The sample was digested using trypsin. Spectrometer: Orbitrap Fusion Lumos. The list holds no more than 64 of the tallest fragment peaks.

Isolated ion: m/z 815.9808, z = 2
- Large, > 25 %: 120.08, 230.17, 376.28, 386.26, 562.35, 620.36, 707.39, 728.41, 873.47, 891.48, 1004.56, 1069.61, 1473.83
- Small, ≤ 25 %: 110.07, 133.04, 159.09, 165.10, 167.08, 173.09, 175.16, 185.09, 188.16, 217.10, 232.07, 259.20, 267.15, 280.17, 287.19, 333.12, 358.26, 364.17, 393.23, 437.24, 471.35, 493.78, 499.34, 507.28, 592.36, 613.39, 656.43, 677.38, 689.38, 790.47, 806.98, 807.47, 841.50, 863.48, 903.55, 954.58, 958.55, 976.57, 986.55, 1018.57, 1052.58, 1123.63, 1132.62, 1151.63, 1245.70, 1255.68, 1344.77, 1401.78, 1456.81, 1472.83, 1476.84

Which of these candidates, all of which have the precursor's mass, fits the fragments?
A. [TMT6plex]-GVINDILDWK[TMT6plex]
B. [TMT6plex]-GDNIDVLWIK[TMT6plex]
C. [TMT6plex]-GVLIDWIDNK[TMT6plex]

A = [TMT6plex]-GVINDILDWK[TMT6plex]. Match counts for b and y ions: 18 for A, 4 for B and 8 for C.

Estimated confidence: almost certain
Annotation: 159.09 = immonium W, 230.17 = cleaved tag, 259.20 = a1, 287.19 = b1, 358.26 = a2, 376.28 = y1, 386.26 = b2, 471.35 = a3, 499.34 = b3, 562.35 = y2, 613.39 = b4, 677.38 = y3, 728.41 = b5, 790.47 = y4, 806.98 = parent-H2O++, 807.47 = parent-NH3++, 841.50 = b6, 903.55 = y5, 954.58 = b7, 1018.57 = y6, 1052.58 = b8-NH3, 1069.61 = b8, 1132.62 = y7, 1245.70 = y8, 1255.68 = b9, 1344.77 = y9